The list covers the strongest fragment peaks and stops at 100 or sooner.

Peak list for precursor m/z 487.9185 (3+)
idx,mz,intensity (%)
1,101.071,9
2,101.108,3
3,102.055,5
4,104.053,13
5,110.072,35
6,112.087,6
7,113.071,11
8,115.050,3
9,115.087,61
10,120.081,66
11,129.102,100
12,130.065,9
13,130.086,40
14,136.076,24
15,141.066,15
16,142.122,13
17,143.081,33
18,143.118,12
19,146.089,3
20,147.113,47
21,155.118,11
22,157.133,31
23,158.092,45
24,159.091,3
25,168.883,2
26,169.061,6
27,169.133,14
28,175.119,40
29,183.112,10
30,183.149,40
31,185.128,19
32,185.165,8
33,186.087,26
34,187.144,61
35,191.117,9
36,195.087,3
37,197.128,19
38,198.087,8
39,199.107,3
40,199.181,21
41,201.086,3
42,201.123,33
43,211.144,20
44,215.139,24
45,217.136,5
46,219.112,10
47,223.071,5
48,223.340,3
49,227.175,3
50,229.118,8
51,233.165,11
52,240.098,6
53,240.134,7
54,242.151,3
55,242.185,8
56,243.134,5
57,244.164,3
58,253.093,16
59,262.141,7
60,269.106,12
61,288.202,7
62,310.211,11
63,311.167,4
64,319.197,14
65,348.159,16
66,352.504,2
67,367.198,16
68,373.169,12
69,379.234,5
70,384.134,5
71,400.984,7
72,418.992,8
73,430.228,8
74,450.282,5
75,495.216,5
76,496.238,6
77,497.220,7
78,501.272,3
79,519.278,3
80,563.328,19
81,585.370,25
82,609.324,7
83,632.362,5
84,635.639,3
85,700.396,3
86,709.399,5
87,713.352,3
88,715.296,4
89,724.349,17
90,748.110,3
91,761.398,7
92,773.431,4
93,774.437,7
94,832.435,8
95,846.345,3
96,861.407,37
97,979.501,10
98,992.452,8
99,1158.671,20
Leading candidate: AAITLMHDLEGYK (prob. 99%)
Modified residues: none
Molecular formula: C65H104N16O20S
Calculated mass: 1460.7334 Da
Precursor mass error: +0.2 ppm
Bonds covered: 8 of 12
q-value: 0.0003
Source protein: UDP-N-acetylmuramoyl-tripeptide--D-alanyl-D-alanine ligase (murF, A0A0B6AVK4)
Location: 345-357
Order not fixed by the main ion series: I3-L5, G11-Y12
Peak annotations: {"immonium K": 101.108, "immonium E": 102.055, "immonium M": 104.053, "immonium H": 110.072, "a2+": 115.087, "y1-H2O+": 129.102, "y1-NH3+": 130.086, "immonium Y": 136.076, "b2+": 143.081, "y1+": 147.113, "y3+": 367.198, "int MHD": 384.134, "int HDLE": 495.216, "y4+": 496.238, "int LMHD": 497.220, "y5+": 609.324, "y6+": 724.349, "y7+": 861.407, "y8+": 992.452}

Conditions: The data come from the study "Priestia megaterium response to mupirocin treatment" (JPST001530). The sample originates from Priestia megaterium NBRC 15308 = ATCC 14581. The sample: strain: NBRC 15308 (ATCC 14581). Digest: trypsin. The mass spectrometer used for acquisition was Q Exactive.